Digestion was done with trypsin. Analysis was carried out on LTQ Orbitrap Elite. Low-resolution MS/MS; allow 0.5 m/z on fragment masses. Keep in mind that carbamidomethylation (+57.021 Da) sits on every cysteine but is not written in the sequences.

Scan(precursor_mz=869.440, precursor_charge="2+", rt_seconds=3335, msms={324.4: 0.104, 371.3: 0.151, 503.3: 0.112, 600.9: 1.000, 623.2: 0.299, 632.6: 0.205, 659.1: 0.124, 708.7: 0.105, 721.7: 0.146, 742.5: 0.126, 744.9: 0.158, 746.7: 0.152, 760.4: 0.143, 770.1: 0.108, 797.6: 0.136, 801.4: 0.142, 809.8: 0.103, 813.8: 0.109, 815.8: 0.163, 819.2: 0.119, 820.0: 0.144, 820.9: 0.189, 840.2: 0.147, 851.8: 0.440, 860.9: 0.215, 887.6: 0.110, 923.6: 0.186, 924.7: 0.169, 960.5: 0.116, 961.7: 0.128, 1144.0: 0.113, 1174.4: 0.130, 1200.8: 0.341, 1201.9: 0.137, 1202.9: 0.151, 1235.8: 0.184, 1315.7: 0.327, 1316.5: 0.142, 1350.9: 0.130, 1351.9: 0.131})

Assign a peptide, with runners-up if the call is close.
(-17.03)-QVLVDGGYYKEDQLK, 99%

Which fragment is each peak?
y(10)++	600.9
y(10)+	1200.8
y(11)+	1315.7
precursor-H2O++	860.9
y(5)+	632.6
y(7)+	923.6
b(11)+	1235.8
b(8)+	815.8
y(6)+	760.4
y(11)+ iso1	1316.5
y(10)+ iso1	1201.9
b(8)-H2O+	797.6
b(12)+ iso1	1351.9
b(12)+	1350.9
b(9)-NH3+	961.7
b(9)-H2O+	960.5
y(9)+	1144.0
y(4)+	503.3
b(3)+	324.4